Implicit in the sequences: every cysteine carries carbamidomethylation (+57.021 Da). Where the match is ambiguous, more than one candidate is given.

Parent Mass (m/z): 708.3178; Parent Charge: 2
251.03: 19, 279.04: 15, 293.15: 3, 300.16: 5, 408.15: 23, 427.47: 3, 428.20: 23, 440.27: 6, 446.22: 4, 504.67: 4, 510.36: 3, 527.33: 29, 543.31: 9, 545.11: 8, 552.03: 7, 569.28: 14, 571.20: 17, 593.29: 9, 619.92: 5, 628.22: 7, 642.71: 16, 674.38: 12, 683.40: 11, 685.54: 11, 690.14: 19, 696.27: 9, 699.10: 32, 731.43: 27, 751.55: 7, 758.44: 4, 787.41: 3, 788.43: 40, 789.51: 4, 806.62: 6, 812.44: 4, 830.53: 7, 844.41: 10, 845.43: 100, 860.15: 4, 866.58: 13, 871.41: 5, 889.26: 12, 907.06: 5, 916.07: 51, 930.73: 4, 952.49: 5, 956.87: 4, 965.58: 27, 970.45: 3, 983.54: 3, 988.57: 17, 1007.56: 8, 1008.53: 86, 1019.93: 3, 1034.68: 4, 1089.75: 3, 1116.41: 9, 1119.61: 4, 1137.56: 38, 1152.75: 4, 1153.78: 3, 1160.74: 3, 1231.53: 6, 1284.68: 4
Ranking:
  MFEYGGGFVQDR(+10) (near certain, 99%)
Modified residues: a heavy SILAC label on R12
Formula: C57[13C]6H88N12[15N]4O19S
Calculated mass: 1414.6215 Da
Precursor error: -0.3 ppm
Explained intensity: 67%
Backbone bonds with an ion: 11 of 11
Organism: Staphylococcus aureus
Residues whose order the peaks leave open: none
Peak assignments: 251.03 -> a2, 279.04 -> b2, 300.16 -> y2, 408.15 -> b3, 428.20 -> y3, 510.36 -> y4-NH3, 527.33 -> y4, 543.31 -> a4, 569.28 -> y10++, 571.20 -> b4, 628.22 -> b5, 642.71 -> y11++, 674.38 -> y5, 699.10 -> p-H2O++, 731.43 -> y6, 788.43 -> y7, 789.51 -> y7 isotope, 845.43 -> y8, 871.41 -> b8-H2O, 889.26 -> b8, 970.45 -> b9-H2O, 988.57 -> b9, 1008.53 -> y9, 1116.41 -> b10, 1119.61 -> y10-H2O, 1137.56 -> y10, 1231.53 -> b11, 1284.68 -> y11

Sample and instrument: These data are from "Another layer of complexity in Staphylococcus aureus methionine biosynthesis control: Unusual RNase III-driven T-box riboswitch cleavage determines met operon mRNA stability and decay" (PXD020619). The specimen is from Staphylococcus aureus subsp. aureus str. Newman. Protein digestion was performed with trypsin. MS2 resolution: low (0.5 m/z tolerance).